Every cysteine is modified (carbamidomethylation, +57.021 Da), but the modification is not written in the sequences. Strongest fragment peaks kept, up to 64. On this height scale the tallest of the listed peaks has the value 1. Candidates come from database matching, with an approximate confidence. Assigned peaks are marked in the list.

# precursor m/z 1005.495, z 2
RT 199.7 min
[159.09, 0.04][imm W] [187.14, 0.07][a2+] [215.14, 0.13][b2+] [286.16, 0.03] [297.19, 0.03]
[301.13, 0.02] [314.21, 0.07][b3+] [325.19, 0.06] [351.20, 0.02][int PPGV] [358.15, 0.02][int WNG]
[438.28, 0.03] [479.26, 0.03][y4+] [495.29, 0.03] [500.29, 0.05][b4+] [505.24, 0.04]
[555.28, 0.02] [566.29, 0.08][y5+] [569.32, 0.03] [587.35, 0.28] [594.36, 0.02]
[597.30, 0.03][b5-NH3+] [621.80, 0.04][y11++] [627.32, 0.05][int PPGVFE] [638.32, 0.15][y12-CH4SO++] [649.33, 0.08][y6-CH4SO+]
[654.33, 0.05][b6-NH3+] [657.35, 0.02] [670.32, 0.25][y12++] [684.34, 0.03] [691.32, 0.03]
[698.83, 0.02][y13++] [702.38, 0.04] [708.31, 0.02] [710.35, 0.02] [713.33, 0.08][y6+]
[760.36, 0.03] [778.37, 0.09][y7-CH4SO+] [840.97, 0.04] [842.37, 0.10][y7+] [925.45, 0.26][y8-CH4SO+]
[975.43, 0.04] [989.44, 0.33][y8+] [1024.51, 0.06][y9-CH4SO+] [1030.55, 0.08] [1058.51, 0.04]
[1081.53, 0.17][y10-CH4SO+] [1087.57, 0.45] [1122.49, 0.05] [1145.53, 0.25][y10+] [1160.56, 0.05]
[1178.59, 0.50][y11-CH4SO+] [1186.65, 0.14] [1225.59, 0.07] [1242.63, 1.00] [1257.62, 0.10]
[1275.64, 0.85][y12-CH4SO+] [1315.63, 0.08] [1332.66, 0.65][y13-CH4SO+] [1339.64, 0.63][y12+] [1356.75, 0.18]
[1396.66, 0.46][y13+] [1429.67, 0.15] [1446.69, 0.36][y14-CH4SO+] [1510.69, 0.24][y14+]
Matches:
1) TLVWNGPPGVFEM(+15.99)SNFAK (confidence 99%)
Elemental formula: C93H136N22O26S
Calculated monoisotopic mass: 2008.9717 Da
Cleavages seen: 12 of 17
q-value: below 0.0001
Taxon: Toxoplasma gondii
Precursor neutral mass: 2008.975 Da
Residues the ladder does not order: T1-L2, G9-V10, N15-K18

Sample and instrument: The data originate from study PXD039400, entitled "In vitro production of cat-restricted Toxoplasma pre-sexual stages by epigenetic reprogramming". Organisms in this study: Homo sapiens and Toxoplasma gondii RH. Conditions of this sample: strain: RH AP2XII-1 mAID / AP2XI-2 mAID; material: infected human foreskin fibroblast cells; genotype: AP2XII-1 and AP2XI-2 conditional double knockdown (auxin-inducible degron); treatment: indole-3-acetic acid (AP2 depletion); time: 48 h; medium: DMEM with 10% fetal bovine serum. The proteins had been digested by trypsin. The spectra were recorded on Q Exactive HF.